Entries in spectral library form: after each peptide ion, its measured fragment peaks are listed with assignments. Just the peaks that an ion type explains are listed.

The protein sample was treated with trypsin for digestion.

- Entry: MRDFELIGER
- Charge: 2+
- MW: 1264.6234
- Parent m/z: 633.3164
   Ion m/z  Abundance        Ion
--------------------------------
   175.118        627         y1
   271.118        638     b2-NH3
   386.151        454     b3-NH3
   403.179        300         b3
   505.234        300 internal DFEL
   533.219        302     b4-NH3
   570.302        302     y5-NH3
   587.351        302         y5
   679.300        802         b5
   716.398        537         y6
   792.382       1000         b6
   863.446        430         y7
   978.480        302         y8
  1117.545        381     y9-NH3
END
Est. probability: 99%

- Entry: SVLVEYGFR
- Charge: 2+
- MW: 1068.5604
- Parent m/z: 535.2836
   Ion m/z  Abundance        Ion
--------------------------------
   159.114        595         a2
   187.115        661         b2
   213.162        353 internal VL
   305.159        248     y2-NH3
   362.188        601     y3-NH3
   542.279        541         y4
   671.315       1000         y5
   770.385        661         y6
   883.492        331         y7
END
Est. probability: 99%

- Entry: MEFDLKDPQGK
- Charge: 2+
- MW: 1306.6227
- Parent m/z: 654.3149
   Ion m/z  Abundance        Ion
--------------------------------
   120.083        221     imm(F)
   204.141        325         y2
   233.094        319         a2
   261.096        343         b2
   315.167        221     y3-NH3
   332.200        105         y3
   408.146         98         b3
   429.240       1000         y4
   526.266         98     y5-H2O
   544.269        154         y5
   672.354        167         y6
   785.438        185         y7
   900.452         99         y8
  1047.548        172         y9
END
Est. probability: 99%

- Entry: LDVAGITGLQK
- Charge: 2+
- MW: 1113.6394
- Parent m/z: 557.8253
   Ion m/z  Abundance        Ion
--------------------------------
   201.128        720         a2
   228.140        236 internal VAG
   229.122       1000         b2
   257.165        480     y2-H2O
   258.146        514     y2-NH3
   272.160        409 internal GIT
   275.169        203         y2
   286.145        246 internal DVA
   299.177        203 internal GLQ
   328.195        406         b3
   329.185        236 internal GITG
   343.167        203 internal DVAG
   445.277        581         y4
   546.336        375         y5
   716.429        618         y7
   787.486        274         y8
END
Est. probability: 99%